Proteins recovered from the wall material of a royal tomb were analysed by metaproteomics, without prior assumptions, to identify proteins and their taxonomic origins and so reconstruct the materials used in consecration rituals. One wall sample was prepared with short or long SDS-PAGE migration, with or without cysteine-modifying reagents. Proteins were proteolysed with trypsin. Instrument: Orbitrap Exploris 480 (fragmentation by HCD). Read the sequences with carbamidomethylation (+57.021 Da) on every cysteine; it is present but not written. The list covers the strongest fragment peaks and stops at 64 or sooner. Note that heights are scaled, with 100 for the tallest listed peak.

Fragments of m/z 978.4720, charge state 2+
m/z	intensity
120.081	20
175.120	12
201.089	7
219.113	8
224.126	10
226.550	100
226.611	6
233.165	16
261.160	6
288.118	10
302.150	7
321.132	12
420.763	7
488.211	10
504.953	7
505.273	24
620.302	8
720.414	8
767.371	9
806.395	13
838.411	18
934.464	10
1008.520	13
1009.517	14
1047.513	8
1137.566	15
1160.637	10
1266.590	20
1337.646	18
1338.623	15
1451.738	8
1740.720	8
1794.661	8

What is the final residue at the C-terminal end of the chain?
Residue: arginine (R).

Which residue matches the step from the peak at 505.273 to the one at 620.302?
The match is aspartate (D): gap 115.029, residue mass 115.027.

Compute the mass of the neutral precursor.
Mass (neutral) 1954.929 Da, computed as (m/z − 1.00728) × 2.

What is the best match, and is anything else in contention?
AFTADLAEEGLAFDGSSVR, 0.99

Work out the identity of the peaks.
175.12	y1 +R
505.27	y5
620.30	y6 +D
767.37	y7 +F
838.41	y8 +A
1008.52	y10 +GL
1137.57	y11 +E
1266.59	y12 +E
1337.65	y13 +A
219.11	b2 +AF
934.46	y9-NH3
302.15	b3-H2O
488.21	b5-H2O
201.09	int AE
288.12	int TAD
120.08	imm F
1009.52	y10 isotope